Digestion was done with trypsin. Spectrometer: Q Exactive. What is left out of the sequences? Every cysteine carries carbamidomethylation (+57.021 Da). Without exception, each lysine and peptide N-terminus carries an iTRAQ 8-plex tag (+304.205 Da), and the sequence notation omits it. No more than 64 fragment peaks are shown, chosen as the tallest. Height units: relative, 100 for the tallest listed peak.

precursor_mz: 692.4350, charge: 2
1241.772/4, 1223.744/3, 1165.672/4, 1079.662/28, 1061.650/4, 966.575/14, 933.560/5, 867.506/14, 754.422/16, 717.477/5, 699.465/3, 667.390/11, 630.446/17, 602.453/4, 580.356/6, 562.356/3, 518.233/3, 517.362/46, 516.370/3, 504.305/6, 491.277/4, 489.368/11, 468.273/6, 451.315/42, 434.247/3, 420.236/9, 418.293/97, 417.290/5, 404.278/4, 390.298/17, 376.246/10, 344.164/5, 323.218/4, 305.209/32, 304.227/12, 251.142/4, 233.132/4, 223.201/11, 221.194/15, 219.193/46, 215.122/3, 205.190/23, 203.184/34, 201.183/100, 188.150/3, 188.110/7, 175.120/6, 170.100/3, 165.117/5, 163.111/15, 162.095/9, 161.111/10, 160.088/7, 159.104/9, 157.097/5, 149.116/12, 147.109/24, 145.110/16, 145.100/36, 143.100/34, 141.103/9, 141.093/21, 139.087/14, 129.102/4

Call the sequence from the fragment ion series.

Neutral precursor mass: 1382.855 Da, from m/z 692.4350 at charge 2+.

Beginning at water plus a proton (19.018), read the y ions from the C-terminus:
y1 451.315: +432.297 = K(+304.21)
y2 580.356: +129.041 = E
y3 667.390: +87.034 = S
y4 754.422: +87.032 = S
y5 867.506: +113.084 = L/I
y6 966.575: +99.069 = V
How far from the last y ion to MH+? 417.29 = L/I with the terminal +304.21

Take a proton (1.007) as the start and read the b series from the N-terminus:
b1 418.293: +417.286 = L/I with the terminal +304.21
b2 517.362: +99.069 = V
b3 630.446: +113.084 = L/I
b4 717.477: +87.031 = S
b6 933.560: +216.083 = a gap that may be D + T, or E + S (this step gives no order)
Last b ion to MH+ minus water: 432.29 = K(+304.21)

Peptide match LVLSSEK; calc. mass 1382.859 Da. These steps cannot tell L from I.

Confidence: very strong, 99%
Annotated peaks: 418.293 is b1, 517.362 is b2, 451.315 is y1, 305.209 is intact tag, 630.446 is b3, 390.298 is a1, 754.422 is y4, 867.506 is y5, 966.575 is y6, 667.390 is y3, 489.368 is a2, 580.356 is y2, 717.477 is b4, 933.560 is b6, 602.453 is a3, 699.465 is b4-H2O